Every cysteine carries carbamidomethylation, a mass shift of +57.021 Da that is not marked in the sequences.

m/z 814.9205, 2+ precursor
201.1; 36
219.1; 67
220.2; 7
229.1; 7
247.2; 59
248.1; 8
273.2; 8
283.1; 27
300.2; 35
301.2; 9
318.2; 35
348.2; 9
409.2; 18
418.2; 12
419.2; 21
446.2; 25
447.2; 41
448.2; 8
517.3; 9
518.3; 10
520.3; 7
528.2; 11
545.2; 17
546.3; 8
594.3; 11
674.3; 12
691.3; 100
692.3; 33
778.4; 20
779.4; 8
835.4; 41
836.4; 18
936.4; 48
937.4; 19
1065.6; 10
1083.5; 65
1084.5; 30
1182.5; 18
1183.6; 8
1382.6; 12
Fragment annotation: [(219.1, "a2"), (247.2, "b2"), (300.2, "b3-H2O"), (318.2, "b3"), (409.2, "y3"), (418.2, "y8^2+"), (419.2, "a4"), (447.2, "b4"), (448.2, "b4 M+1"), (518.3, "a5"), (520.3, "y4-NH3"), (528.2, "b5-H2O"), (546.3, "b5"), (594.3, "y5"), (674.3, "y6-NH3"), (691.3, "y6"), (692.3, "y6 M+1"), (778.4, "y7"), (779.4, "y7 M+1"), (835.4, "y8"), (836.4, "y8 M+1"), (936.4, "y9"), (937.4, "y9 M+1"), (1065.6, "y10-H2O"), (1083.5, "y10"), (1084.5, "y10 M+1"), (1182.5, "y11"), (1183.6, "y11 M+1"), (1382.6, "y13")]
Top hit: FVAEVFTGSPGQYVK (almost certain, 99%)
PTMs: none; Molecular formula: C77H113N17O22; Precursor error: +1.1 ppm; Bond coverage: 10 of 14; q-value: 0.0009; Organism: Trichodesmium erythraeum; Observed mass: 1627.826 Da; Termini: one end was not made by the enzyme; Stretches of unproven order: F1-V2, G11-Q12, Y13-K15

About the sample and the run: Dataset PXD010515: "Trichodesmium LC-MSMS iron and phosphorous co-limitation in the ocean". organism=Trichodesmium erythraeum IMS101. Conditions of this sample: strain: IMS101. Protease for the digest: trypsin. The measurements were made on Orbitrap Fusion. Fragment tolerance: 0.5 m/z.